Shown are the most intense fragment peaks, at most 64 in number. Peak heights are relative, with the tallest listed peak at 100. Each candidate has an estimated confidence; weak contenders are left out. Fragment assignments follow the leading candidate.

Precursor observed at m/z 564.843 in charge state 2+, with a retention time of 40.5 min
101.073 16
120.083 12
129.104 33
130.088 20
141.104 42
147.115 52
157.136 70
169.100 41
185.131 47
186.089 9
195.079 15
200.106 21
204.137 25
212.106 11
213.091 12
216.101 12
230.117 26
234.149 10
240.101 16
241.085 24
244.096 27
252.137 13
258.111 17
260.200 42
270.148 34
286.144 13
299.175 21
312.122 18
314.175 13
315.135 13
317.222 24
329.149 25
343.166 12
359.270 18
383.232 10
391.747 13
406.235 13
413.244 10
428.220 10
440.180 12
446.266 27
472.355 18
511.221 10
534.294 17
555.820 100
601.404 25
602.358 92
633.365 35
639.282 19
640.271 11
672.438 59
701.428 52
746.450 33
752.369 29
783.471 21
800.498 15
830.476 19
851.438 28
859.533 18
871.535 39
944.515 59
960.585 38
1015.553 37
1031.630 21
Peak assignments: 147.12 = y1 +K, 234.15 = y2 +S, 406.24 = y4 +TA, 534.29 = y5 +Q, 633.37 = y6 +V, 746.45 = y7 +L, 859.53 = y8 +L, 960.59 = y9 +T, 1031.63 = y10 +A, 169.10 = b2 +PA, 270.15 = b3 +T, 383.23 = b4 +L, 129.10 = y1-H2O, 130.09 = y1-NH3, 252.14 = b3-H2O, 141.10 = a2, 101.07 = Q immonium
Candidate: PATLLVQTASK
Confidence: 0.99
Close rivals: none
Cleavages seen: 9 of 10
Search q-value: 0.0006
Source protein: Phosphocarrier protein HPr (RAK27_07445, A0AAW9JPW0)
Position in protein: 18-28
Observed mass: 1127.671 Da

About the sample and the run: Proteolytic enzyme: trypsin. Peptides were fragmented with HCD and the spectra were recorded on Q Exactive HF-X.